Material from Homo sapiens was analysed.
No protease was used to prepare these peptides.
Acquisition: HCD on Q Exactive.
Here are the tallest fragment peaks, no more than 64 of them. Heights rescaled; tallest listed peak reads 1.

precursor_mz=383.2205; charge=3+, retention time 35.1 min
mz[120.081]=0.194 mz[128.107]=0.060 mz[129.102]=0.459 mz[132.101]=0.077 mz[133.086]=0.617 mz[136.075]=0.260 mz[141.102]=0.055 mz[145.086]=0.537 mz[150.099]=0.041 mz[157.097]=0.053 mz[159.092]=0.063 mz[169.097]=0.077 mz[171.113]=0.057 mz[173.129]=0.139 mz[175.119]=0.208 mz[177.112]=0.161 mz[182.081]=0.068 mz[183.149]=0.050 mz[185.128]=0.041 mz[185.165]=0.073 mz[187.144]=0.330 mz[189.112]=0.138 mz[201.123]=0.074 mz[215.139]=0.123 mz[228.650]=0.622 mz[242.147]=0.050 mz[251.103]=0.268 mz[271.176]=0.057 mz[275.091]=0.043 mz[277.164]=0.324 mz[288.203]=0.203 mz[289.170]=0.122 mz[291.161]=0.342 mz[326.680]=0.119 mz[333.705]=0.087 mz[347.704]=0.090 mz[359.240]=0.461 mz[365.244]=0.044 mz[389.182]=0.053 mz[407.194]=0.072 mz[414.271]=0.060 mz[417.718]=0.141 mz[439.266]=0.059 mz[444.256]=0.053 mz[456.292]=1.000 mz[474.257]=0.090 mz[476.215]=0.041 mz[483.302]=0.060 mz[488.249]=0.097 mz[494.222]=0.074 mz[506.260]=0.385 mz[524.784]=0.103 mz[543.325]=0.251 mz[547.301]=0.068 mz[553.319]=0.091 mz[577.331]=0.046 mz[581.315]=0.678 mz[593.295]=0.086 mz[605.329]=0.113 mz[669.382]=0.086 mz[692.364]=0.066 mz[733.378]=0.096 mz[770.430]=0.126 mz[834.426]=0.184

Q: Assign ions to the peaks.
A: 175.12 -> y1, 288.20 -> y2, 359.24 -> y3, 456.29 -> y4, 228.65 -> y4 2+, 543.33 -> y5, 407.19 -> b3, 506.26 -> b4, 605.33 -> b5, 692.36 -> b6, 271.18 -> y2-NH3, 439.27 -> y4-NH3, 389.18 -> b3-H2O, 488.25 -> b4-H2O, 251.10 -> a2, 577.33 -> a5, 414.27 -> int. KVVS, 136.08 -> Imm-Y

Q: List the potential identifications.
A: DYKVVSPALR, probability 0.99

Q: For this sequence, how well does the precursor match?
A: The calculated m/z equals 383.2205; accordingly, the error equals 0.0 ppm.

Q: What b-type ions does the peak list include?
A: b3, b4, b5 and b6.

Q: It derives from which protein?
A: Importin subunit alpha-5 (KPNA1, P52294), residues 309 to 318; number of other genes with the same peptide: 1.